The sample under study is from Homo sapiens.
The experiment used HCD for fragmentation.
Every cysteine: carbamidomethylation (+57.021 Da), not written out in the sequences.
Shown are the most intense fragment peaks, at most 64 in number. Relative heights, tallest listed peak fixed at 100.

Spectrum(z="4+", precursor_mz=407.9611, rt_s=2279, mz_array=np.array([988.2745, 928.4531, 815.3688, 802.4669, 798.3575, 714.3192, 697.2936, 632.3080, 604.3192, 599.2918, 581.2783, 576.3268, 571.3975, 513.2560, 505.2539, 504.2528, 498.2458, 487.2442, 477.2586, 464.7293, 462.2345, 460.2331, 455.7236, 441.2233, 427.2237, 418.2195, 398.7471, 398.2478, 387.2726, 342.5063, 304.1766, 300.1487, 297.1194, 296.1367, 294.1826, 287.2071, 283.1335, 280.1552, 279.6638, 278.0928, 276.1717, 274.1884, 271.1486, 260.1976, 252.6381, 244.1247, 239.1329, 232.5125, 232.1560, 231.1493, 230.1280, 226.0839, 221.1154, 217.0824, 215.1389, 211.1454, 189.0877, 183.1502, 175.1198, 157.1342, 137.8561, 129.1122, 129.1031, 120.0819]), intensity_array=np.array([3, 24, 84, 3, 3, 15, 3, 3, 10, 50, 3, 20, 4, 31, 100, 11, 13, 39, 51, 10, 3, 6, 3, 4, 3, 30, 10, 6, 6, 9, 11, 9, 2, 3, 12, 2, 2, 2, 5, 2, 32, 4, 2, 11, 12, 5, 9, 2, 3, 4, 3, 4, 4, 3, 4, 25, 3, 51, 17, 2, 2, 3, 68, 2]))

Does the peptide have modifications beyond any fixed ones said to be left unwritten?
The answer is no.

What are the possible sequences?
RFNSVPLTDTGHER
P(correct): 99%

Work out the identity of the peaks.
120.0819  imm(F)
129.1122  a1
175.1198  y1
183.1502  internal-PL-CO
189.0877  internal-TD-CO
211.1454  internal-PL
215.1389  internal-LT
217.0824  internal-TD
221.1154  y3(2+)
244.1247  b4-H2O(2+)
296.1367  internal-TGH
300.1487  y5(2+)
304.1766  b2
342.5063  y9(3+)
418.2195  b3
427.2237  internal-PLTD
441.2233  y3
455.7236  y8-H2O(2+)
464.7293  y8(2+)
477.2586  a4
487.2442  b4-H2O
498.2458  y4
504.2528  y9-H2O(2+)
505.2539  b4
513.2560  y9(2+)
576.3268  a5
581.2783  y5-H2O
599.2918  y5
604.3192  b5
697.2936  y6-NH3
714.3192  y6
815.3688  y7
928.4531  y8

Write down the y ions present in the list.
y1, y3, y4, y5, y6, y7, y8 and y9.

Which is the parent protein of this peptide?
Macrophage colony-stimulating factor 1 (CSF1, P09603), residues 470 to 483.

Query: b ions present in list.
b2, b3, b4 and b5.